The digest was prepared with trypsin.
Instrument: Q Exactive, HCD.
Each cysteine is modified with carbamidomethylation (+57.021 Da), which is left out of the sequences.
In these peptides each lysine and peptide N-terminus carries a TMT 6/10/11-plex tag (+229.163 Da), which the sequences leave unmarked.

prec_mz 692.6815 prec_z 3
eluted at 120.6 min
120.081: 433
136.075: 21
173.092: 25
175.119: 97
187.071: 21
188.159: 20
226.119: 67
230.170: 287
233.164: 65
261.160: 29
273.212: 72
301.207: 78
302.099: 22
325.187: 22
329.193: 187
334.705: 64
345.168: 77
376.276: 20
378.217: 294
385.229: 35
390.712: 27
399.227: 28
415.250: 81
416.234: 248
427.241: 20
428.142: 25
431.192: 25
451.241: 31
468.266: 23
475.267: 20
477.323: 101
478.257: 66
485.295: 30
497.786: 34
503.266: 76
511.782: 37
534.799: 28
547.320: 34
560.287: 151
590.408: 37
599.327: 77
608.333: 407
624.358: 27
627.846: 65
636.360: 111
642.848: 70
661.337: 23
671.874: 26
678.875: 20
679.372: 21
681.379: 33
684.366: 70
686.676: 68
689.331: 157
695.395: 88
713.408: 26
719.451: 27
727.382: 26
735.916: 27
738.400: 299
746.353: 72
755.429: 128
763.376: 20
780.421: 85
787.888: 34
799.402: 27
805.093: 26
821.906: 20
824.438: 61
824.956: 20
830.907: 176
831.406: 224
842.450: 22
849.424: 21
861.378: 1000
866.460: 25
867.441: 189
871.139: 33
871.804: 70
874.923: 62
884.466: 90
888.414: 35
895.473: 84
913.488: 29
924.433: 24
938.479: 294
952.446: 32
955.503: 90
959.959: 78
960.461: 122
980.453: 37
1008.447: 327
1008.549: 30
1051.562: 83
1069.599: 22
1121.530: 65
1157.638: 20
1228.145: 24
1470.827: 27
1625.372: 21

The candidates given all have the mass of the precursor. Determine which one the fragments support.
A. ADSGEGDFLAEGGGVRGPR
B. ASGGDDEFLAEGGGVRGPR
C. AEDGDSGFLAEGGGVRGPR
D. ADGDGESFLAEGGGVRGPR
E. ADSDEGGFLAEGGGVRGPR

Answer A: ADSGEGDFLAEGGGVRGPR.

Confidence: secure
Peak assignments: 120.08 -> immonium F, 175.12 -> y1, 187.07 -> internal GE, 230.17 -> intact tag, 233.16 -> internal FL-CO, 261.16 -> internal FL, 273.21 -> a1, 301.21 -> b1, 302.10 -> internal EGD, 329.19 -> y3, 378.22 -> y8 2+, 416.23 -> b2, 468.27 -> y4-NH3, 475.27 -> a3, 478.26 -> y10 2+, 485.30 -> y4, 503.27 -> b3, 534.80 -> y11 2+, 560.29 -> b4, 599.33 -> y12-H2O 2+, 608.33 -> y12 2+, 624.36 -> y6-NH3, 661.34 -> a5, 681.38 -> y7-NH3, 686.68 -> parent-H2O 3+, 689.33 -> b5, 738.40 -> y8-NH3, 746.35 -> b6, 755.43 -> y8, 821.91 -> y17-H2O 2+, 830.91 -> y17 2+, 831.41 -> y17 2+ isotope, 861.38 -> b7, 866.46 -> y9-H2O, 867.44 -> y9-NH3, 884.47 -> y9, 888.41 -> y18 2+, 938.48 -> y10-NH3, 955.50 -> y10, 980.45 -> a8, 1008.45 -> b8, 1051.56 -> y11-NH3, 1121.53 -> b9